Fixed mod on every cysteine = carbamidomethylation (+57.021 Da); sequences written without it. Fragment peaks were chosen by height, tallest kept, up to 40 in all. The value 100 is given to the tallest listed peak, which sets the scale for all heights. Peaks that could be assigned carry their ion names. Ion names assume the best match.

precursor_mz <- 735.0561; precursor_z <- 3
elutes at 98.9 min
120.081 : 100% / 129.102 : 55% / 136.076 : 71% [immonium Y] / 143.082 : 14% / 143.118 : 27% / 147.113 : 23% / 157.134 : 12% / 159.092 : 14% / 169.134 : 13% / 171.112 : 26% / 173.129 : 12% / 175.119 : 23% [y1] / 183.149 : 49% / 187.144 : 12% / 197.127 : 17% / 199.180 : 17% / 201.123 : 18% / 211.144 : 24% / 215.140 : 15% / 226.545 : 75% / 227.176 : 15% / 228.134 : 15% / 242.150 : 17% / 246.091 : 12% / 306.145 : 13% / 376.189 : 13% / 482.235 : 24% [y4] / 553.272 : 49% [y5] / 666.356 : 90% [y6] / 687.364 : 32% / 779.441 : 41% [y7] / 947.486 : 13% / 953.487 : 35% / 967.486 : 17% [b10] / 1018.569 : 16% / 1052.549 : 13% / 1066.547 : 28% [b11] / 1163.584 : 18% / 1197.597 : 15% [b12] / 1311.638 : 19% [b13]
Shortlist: {"GTIGTIHATDVMNLILAYSGR": "45%", "GTLGTIHATDVMNLILAYSGR": "45%"}
Mass alone cannot separate the I and L versions.
Measured neutral mass: 2202.146 Da

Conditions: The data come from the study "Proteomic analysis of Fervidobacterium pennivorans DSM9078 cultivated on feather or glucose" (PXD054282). The sample was prepared from Fervidobacterium pennivorans DSM 9078. Recorded for this sample: strain: DSM 9078; genome: CP003260. Proteins were subjected to digestion with trypsin. Data acquired on Orbitrap Exploris 480.